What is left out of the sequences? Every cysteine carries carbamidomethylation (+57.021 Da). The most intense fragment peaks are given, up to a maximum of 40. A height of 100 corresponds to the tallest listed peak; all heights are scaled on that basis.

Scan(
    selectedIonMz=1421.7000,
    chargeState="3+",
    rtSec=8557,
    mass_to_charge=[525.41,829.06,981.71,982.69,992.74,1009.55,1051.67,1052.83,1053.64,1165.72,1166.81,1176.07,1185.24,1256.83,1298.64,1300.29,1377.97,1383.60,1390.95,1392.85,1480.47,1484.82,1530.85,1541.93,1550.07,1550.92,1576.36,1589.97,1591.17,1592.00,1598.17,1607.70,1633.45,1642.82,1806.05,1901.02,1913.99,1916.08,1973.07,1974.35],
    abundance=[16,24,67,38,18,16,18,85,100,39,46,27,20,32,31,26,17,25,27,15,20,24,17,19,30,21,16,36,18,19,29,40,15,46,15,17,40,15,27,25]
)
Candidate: TTDVTGVVHLPEGTEMVM[+15.9949]PGDNVEMTVELIAPIAIEDGTR[+10.0083], probability 35%; else TTDVTGVVHLPEGTEM[+15.9949]VMPGDNVEMTVELIAPIAIEDGTR[+10.0083], probability 20%
Too few site-determining ions to place the modification firmly.
Measured neutral mass: 4262.078 Da
Peak annotations (best match): y10 at 1052.83; y9 at 981.71; y22-H2O++ at 1166.81; b18 at 1913.99; y15 at 1607.70; y11 at 1165.72; y9 13C at 982.69; y15-H2O at 1589.97; y24++ at 1298.64; b29++ at 1550.07; y22++ at 1176.07; y15-H2O 13C at 1591.17

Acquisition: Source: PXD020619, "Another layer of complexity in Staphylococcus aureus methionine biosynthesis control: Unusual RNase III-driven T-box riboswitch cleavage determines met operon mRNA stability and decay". Sample from Staphylococcus aureus subsp. aureus str. Newman. Proteolysis was carried out with trypsin. The fragments were produced by CID. Fragment m/z values are accurate only to about 0.5.